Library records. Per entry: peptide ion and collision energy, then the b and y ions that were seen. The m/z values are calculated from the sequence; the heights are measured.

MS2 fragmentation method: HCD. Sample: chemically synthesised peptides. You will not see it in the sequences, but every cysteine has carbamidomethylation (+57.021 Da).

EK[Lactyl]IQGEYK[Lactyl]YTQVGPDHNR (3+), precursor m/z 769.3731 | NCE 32
175.119 : 25 (y1); 213.614 : 1 (y3^2); 222.129 : 1 (b3^2); 271.128 : 1 (y4^2); 289.162 : 17 (y2); 319.654 : 4 (y5^2)
330.166 : 62 (b2); 348.165 : 22 (y6^2); 397.699 : 4 (y7^2); 426.221 : 41 (y3); 443.250 : 16 (b3); 512.252 : 6 (y9^2)
541.248 : 4 (y4); 560.780 : 3 (b8^2); 571.309 : 3 (b4); 593.784 : 9 (y10^2); 628.330 : 4 (b5); 638.300 : 26 (y5)
693.842 : 9 (y11^2); 695.322 : 100 (y6); 757.373 : 6 (b6); 775.373 : 14 (y12^2); 794.390 : 38 (y7); 834.909 : 1 (b13^2)
839.895 : 6 (y13^2); 868.405 : 36 (y14^2); 883.436 : 4 (b14^2); 920.436 : 4 (b7); 922.449 : 20 (y8); 932.435 : 21 (y15^2)
988.977 : 23 (y16^2); 1009.479 : 1 (b16^2); 1023.497 : 29 (y9); 1089.035 : 1 (y17^2); 1186.560 : 34 (y10); 1283.615 : 1 (b9)
1386.676 : 6 (y11); 1549.739 : 2 (y12); 1678.782 : 1 (y13); 1735.803 : 1 (y14)

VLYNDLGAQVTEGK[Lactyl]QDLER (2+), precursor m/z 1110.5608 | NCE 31
175.119 : 53 (y1); 213.160 : 26 (b2); 304.162 : 38 (y2); 376.223 : 10 (b3); 417.246 : 27 (y3); 490.266 : 19 (b4)
532.273 : 27 (y4); 574.283 : 7 (y9^2); 605.293 : 21 (b5); 660.331 : 31 (y5); 775.398 : 60 (b7); 846.436 : 20 (b8)
860.447 : 33 (y6); 917.469 : 81 (y7); 974.494 : 32 (b9); 1004.485 : 47 (y17^2); 1046.511 : 22 (y8); 1147.559 : 94 (y9)
1246.627 : 100 (y10); 1360.674 : 17 (b13); 1374.686 : 61 (y11); 1445.723 : 4 (y12); 1502.745 : 69 (y13); 1615.829 : 5 (y14)
1688.849 : 8 (b15); 1730.856 : 10 (y15); 1844.898 : 13 (y16)

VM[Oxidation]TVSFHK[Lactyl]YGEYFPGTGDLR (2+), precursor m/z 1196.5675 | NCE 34
175.119 : 30 (y1); 288.203 : 100 (y2); 715.373 : 34 (y7); 862.442 : 15 (y8); 1025.505 : 19 (y9); 1211.569 : 25 (y11)
1374.632 : 36 (y12); 1574.749 : 16 (y13); 1711.807 : 19 (y14)

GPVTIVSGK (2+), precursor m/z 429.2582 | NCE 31
147.113 : 12 (y1); 155.081 : 100 (b2); 204.134 : 24 (y2); 254.150 : 13 (b3); 291.166 : 35 (y3); 302.687 : 1 (y6^2)
352.221 : 1 (y7^2); 355.198 : 9 (b4); 390.235 : 25 (y4); 400.747 : 13 (y8^2); 468.282 : 1 (b5); 503.319 : 25 (y5)
604.366 : 81 (y6); 654.382 : 1 (b7); 703.435 : 38 (y7); 800.488 : 1 (y8)

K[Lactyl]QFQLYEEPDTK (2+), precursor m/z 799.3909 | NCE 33
147.113 : 8 (y1); 248.160 : 58 (y2); 329.182 : 79 (b2); 363.187 : 8 (y3); 460.240 : 100 (y4); 476.250 : 31 (b3)
589.283 : 19 (y5); 604.309 : 12 (b4); 717.393 : 5 (b5); 718.325 : 20 (y6); 880.456 : 4 (b6); 881.389 : 39 (y7)
994.473 : 33 (y8); 1122.531 : 10 (y9); 1269.600 : 48 (y10); 1397.658 : 4 (y11)

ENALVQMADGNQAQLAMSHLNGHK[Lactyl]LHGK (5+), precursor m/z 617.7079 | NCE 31
147.113 : 100 (y1); 204.134 : 6 (y2); 244.093 : 23 (b2); 315.130 : 53 (b3); 341.193 : 48 (y3); 424.741 : 4 (y7^2)
428.214 : 54 (b4); 501.261 : 14 (y13^3); 527.282 : 100 (b5); 538.956 : 17 (y14^3); 606.833 : 15 (y10^2); 648.007 : 5 (y17^3)
650.349 : 20 (y11^2); 654.393 : 19 (y5); 655.341 : 69 (b6); 686.022 : 10 (y18^3); 705.029 : 10 (y19^3); 715.870 : 31 (y12^2)
743.371 : 30 (y20^3); 751.388 : 89 (y13^2); 807.930 : 62 (y14^2); 810.730 : 12 (y22^3); 811.046 : 11 (b23^3); 848.474 : 6 (y7)
871.960 : 56 (y15^2); 907.478 : 88 (y16^2); 962.517 : 18 (y8); 1028.529 : 4 (y18^2); 1057.040 : 8 (y19^2); 1075.601 : 3 (y9)
1114.553 : 17 (y20^2); 1212.660 : 10 (y10)

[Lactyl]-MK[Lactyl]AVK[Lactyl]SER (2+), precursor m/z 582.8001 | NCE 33
175.119 : 11 (y1); 304.162 : 2 (y2); 387.707 : 13 (b5^2); 391.194 : 42 (y3); 404.185 : 2 (b2); 574.291 : 3 (b4)
591.310 : 2 (y4); 690.378 : 2 (y5); 761.415 : 6 (y6); 774.407 : 100 (b5); 961.531 : 2 (y7); 990.481 : 1 (b7)

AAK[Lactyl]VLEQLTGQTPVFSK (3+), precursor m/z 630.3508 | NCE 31
143.081 : 11 (b2); 147.113 : 21 (y1); 234.145 : 16 (y2); 278.179 : 4 (b5^2); 289.171 : 8 (y5^2); 339.695 : 1 (y6^2)
342.700 : 13 (b6^2); 343.198 : 100 (b3); 381.213 : 25 (y3); 403.724 : 2 (y7^2); 406.729 : 1 (b7^2); 432.235 : 1 (y8^2)
442.266 : 47 (b4); 463.271 : 2 (b8^2); 480.282 : 8 (y4); 482.759 : 4 (y9^2); 513.795 : 3 (b9^2); 555.350 : 37 (b5)
577.334 : 61 (y5); 656.859 : 1 (b12^2); 667.851 : 1 (y12^2); 678.382 : 37 (y6); 684.393 : 25 (b6); 705.385 : 1 (b13^2)
806.441 : 8 (y7); 812.451 : 26 (b7); 828.454 : 1 (b15^2); 863.462 : 52 (y8); 909.504 : 1 (y16^2); 925.535 : 7 (b8)
964.510 : 57 (y9); 1026.583 : 1 (b9); 1077.594 : 7 (y10); 1205.652 : 1 (y11)

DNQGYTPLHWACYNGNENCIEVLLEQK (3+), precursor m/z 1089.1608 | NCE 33
147.113 : 55 (y1); 230.077 : 59 (b2); 275.171 : 57 (y2); 358.136 : 24 (b3); 404.214 : 52 (y3); 415.157 : 57 (b4)
517.298 : 92 (y4); 578.221 : 21 (b5); 630.382 : 100 (y5); 729.451 : 33 (y6); 858.493 : 79 (y7); 971.577 : 41 (y8)
1026.464 : 22 (b9); 1027.469 : 20 (y17^2); 1131.608 : 24 (y9); 1245.651 : 41 (y10); 1283.580 : 32 (b11); 1374.693 : 45 (y11)
1443.611 : 24 (b12)